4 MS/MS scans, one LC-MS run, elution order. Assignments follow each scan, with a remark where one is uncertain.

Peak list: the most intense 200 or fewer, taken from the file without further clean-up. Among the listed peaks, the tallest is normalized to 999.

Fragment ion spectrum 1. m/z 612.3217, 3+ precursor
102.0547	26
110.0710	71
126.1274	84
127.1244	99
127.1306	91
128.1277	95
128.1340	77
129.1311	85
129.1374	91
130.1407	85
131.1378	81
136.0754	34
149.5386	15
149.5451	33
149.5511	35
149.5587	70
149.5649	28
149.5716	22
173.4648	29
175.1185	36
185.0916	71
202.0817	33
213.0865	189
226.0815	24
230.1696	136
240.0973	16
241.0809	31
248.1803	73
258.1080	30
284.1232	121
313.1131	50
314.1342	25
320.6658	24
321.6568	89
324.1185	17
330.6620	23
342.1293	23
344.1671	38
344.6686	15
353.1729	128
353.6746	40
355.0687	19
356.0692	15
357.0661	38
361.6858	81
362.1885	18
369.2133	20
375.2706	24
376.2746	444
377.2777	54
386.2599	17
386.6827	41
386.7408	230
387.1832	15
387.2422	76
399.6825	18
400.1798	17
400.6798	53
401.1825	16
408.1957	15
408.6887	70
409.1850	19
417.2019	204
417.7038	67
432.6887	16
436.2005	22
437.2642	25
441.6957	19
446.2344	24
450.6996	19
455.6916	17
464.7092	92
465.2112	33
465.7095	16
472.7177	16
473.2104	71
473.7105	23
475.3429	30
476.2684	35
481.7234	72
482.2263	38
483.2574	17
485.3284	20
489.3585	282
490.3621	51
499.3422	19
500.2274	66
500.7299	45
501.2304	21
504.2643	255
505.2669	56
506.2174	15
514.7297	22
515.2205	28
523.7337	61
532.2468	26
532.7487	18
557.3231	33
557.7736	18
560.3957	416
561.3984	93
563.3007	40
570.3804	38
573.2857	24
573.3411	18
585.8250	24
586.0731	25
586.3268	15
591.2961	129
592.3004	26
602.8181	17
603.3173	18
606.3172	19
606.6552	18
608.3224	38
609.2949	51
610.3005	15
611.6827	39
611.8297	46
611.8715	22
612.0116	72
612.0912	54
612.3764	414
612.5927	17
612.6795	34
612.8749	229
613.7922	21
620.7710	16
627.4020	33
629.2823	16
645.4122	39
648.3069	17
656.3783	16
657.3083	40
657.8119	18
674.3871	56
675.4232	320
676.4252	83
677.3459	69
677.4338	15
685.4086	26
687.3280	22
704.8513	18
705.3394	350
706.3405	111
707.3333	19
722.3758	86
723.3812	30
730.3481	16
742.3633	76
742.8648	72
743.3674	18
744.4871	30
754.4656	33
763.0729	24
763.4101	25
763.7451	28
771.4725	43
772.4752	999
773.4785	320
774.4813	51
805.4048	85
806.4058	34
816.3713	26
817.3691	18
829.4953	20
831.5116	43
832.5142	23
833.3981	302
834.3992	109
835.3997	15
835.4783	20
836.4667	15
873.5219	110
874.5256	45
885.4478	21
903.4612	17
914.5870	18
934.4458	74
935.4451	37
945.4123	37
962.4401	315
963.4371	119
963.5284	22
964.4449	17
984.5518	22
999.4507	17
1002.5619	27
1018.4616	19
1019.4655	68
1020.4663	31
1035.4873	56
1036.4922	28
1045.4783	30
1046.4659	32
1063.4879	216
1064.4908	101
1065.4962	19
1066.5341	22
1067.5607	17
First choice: unidentified

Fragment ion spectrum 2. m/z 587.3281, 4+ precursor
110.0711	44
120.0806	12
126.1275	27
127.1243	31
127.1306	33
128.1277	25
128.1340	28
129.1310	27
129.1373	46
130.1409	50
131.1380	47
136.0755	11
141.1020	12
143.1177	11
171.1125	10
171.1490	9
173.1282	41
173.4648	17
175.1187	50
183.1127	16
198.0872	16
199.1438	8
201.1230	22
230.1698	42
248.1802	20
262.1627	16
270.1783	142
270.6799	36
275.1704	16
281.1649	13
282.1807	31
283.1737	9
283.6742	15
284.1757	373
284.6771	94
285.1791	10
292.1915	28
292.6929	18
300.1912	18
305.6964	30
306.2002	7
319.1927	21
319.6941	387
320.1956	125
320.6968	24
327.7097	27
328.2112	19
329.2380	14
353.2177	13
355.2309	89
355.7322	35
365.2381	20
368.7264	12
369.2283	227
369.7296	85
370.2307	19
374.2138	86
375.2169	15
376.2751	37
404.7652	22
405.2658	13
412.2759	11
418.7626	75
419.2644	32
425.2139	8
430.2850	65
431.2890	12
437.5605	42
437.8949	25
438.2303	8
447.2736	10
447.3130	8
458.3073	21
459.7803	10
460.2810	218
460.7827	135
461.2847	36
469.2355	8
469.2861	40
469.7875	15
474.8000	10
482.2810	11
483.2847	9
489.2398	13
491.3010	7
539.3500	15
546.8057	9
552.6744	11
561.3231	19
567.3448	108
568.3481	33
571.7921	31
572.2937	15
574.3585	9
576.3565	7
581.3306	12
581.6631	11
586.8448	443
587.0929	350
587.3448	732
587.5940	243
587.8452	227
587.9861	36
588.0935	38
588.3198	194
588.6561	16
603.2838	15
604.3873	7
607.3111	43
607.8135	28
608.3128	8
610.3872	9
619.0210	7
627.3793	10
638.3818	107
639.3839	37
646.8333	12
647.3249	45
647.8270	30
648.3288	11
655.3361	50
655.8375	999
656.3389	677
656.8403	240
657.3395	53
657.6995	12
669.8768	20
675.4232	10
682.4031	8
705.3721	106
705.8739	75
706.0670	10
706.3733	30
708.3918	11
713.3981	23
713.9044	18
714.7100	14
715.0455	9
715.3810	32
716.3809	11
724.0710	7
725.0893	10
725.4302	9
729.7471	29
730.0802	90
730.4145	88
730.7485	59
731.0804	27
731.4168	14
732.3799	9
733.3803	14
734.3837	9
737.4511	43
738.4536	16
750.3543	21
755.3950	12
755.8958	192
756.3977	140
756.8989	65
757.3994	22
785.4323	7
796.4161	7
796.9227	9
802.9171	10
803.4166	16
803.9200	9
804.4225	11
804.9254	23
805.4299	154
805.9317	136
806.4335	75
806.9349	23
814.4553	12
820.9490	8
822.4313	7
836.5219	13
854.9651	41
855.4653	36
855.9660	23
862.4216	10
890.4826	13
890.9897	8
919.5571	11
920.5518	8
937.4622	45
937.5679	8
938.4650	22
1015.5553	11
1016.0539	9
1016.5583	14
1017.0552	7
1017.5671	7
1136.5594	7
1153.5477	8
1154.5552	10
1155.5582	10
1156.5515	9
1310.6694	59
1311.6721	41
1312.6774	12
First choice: no confident match

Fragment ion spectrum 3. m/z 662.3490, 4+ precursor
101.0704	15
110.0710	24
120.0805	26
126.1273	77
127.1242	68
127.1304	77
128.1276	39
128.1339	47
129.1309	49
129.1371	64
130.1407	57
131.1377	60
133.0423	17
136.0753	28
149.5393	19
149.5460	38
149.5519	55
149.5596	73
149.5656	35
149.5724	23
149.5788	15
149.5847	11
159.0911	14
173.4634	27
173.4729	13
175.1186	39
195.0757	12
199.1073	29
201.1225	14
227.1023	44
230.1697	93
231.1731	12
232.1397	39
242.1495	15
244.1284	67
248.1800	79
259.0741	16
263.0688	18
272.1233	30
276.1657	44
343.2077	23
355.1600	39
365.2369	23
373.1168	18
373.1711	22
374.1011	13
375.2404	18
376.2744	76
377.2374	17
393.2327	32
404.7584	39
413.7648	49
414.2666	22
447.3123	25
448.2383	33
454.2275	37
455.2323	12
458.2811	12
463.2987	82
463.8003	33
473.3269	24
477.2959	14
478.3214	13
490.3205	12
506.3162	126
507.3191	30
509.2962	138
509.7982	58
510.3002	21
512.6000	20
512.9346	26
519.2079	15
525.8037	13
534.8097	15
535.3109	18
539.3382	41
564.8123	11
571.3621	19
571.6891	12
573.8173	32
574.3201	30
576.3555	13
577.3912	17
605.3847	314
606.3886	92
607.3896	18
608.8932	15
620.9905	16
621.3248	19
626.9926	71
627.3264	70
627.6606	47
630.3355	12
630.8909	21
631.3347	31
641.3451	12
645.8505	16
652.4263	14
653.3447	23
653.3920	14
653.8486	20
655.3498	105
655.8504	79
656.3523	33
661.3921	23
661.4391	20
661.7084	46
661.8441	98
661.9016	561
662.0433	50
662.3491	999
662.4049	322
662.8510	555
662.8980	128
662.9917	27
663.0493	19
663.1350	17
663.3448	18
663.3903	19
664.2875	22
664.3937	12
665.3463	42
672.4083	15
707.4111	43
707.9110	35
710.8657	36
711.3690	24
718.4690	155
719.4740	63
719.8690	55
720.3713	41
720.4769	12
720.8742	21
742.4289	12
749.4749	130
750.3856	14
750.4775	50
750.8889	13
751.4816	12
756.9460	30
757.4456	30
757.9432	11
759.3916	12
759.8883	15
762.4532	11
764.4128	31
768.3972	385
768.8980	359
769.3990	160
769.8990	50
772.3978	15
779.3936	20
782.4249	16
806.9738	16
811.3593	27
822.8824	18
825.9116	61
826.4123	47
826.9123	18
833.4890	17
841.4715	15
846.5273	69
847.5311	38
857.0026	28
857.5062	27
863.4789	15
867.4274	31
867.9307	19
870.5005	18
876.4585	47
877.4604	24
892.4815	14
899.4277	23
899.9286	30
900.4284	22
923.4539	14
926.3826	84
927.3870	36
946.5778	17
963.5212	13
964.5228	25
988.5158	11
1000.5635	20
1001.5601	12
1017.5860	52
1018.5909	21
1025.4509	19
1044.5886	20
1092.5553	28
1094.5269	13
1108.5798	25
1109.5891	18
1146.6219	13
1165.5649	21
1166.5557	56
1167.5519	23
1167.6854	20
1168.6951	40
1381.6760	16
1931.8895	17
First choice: [+229.1629]-YLVLQM[+15.9949]DPEYEPGK[+229.1629]TETR isolated at M+3
Reliability: 99%
Other candidates: none close
Molecular formula: C112[13C]8H189N25[15N]2O37S; Backbone bonds with an ion: 13 of 17; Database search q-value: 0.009
Annotation:
101.07,Q immonium
126.13,reporter
127.12,reporter
127.13,reporter
128.13,reporter
128.13,reporter
129.13,reporter
129.14,reporter
130.14,reporter
131.14,reporter
136.08,Y immonium
175.12,y1
199.11,int. PE-CO
227.10,int. PE
230.17,tag ion
231.17,tag ion isotope
242.15,int. LQ
263.07,int. M[+15.9949]D
276.17,y2
365.24,a1
393.23,b1
478.32,a2
506.32,b2
507.32,b2 isotope
509.30,y7 2+
509.80,y7 2+ isotope
510.30,y7 2+ 2nd isotope
512.60,y11 3+
512.93,y11 3+ isotope
519.21,int. PEYE
564.81,y8-H2O 2+
573.82,y8 2+
574.32,y8 2+ isotope
577.39,a3
605.38,b3
606.39,b3 isotope
607.39,b3 2nd isotope
655.35,y9 2+
655.85,y9 2+ isotope
656.35,y9 2+ 2nd isotope
710.87,y10-H2O 2+
711.37,y10-H2O 2+ isotope
718.47,b4
719.47,b4 isotope
719.87,y10 2+
720.37,y10 2+ isotope
720.48,b4 2nd isotope
720.87,y10 2+ 2nd isotope
742.43,int. PGK[+229.1629]TE
759.39,y11-H2O 2+
759.89,y11-NH3 2+
768.40,y11 2+
768.90,y11 2+ isotope
769.40,y11 2+ 2nd isotope
769.90,y11 2+ 3rd isotope
825.91,y12 2+
826.41,y12 2+ isotope
826.91,y12 2+ 2nd isotope
846.53,b5
847.53,b5 isotope
867.43,y13-CH4SO 2+
867.93,y13-CH4SO 2+ isotope
899.43,y13 2+
899.93,y13 2+ isotope
900.43,y13 2+ 2nd isotope
1000.56,y7-NH3
1001.56,y7-NH3 isotope
1017.59,y7
1018.59,y7 isotope
1044.59,b7-CH4SO
1108.58,b7
1109.59,b7 isotope
1146.62,y8

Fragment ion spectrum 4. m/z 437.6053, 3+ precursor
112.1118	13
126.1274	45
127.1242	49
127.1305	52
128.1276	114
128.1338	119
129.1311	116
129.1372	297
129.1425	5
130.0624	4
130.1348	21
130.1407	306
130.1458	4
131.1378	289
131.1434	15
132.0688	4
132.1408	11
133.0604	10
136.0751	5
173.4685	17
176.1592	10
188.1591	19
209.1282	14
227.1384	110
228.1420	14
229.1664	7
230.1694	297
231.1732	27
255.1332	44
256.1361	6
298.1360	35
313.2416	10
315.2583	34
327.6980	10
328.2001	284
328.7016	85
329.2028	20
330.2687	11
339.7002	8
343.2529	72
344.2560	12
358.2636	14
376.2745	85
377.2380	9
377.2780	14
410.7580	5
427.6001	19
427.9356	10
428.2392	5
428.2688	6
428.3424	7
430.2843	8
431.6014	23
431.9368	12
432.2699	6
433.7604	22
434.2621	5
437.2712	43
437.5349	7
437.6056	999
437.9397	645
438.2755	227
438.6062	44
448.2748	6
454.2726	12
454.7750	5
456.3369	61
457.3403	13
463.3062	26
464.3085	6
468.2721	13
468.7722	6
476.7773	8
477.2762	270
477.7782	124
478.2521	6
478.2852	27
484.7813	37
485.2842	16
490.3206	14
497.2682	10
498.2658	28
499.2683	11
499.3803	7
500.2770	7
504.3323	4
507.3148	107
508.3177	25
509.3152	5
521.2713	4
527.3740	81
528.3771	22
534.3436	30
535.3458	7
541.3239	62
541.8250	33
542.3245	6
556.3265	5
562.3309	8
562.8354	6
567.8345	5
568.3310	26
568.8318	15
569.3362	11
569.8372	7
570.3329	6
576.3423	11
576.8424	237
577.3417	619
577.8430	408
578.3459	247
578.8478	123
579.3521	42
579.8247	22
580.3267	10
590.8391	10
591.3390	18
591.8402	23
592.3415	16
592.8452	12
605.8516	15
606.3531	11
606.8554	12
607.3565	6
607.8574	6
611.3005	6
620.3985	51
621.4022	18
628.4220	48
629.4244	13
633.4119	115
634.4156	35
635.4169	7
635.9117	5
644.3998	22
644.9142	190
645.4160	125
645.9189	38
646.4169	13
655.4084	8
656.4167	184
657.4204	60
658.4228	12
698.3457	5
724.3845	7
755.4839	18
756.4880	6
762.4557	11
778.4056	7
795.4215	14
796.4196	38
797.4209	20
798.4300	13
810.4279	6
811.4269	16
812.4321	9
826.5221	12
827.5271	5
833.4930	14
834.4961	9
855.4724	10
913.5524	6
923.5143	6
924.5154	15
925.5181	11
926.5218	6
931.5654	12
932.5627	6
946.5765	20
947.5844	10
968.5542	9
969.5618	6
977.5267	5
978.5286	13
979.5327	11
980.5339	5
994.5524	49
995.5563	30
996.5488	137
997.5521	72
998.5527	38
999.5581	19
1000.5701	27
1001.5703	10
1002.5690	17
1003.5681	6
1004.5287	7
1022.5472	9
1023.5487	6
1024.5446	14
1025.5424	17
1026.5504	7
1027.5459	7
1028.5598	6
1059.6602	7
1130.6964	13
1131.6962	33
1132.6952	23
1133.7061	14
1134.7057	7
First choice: [+229.1629]-LLAEVASK[+229.1629] plus a sodium ion in place of a proton (+21.982 Da), site not determined
Reliability: 40%
Other candidates: none close
Annotation:
126.13,reporter
127.12,reporter
127.13,reporter
128.13,reporter
128.13,reporter
129.13,reporter
129.14,reporter
129.14,reporter
130.13,reporter
130.14,reporter
130.15,reporter
131.14,reporter
131.14,reporter
132.14,reporter isotope
230.17,tag ion
231.17,tag ion isotope
315.26,a1
343.25,b1
344.26,b1 isotope
358.26,y1-H2O
376.27,y1
377.28,y1 isotope
428.24,y6 2+
428.34,a2
431.60,prec-H2O 3+
431.94,prec-H2O 3+ isotope
432.27,prec-H2O 3+ 2nd isotope
437.61,prec 3+
437.94,prec 3+ isotope
438.28,prec 3+ 2nd isotope
438.61,prec 3+ 3rd isotope
456.34,b2
457.34,b2 isotope
463.31,y2
464.31,y2 isotope
484.78,y7 2+
485.28,y7 2+ isotope
499.38,a3
527.37,b3
528.38,b3 isotope
534.34,y3
535.35,y3 isotope
633.41,y4
634.42,y4 isotope
635.42,y4 2nd isotope
855.47,y6
968.55,y7
969.56,y7 isotope

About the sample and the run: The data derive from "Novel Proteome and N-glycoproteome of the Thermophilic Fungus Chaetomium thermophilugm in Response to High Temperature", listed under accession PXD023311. Organism of origin: Thermochaetoides thermophila. Experimental condition: strain: CGMCC 3.17990; material: mycelium; medium: CCM medium; time: 3 days growth; temperature: 30, 50 and 55 °C mixed in one TMT set; fraction: 13. Protein cleavage by trypsin. The mass spectrometer used was Q Exactive Plus, with HCD as the fragmentation method.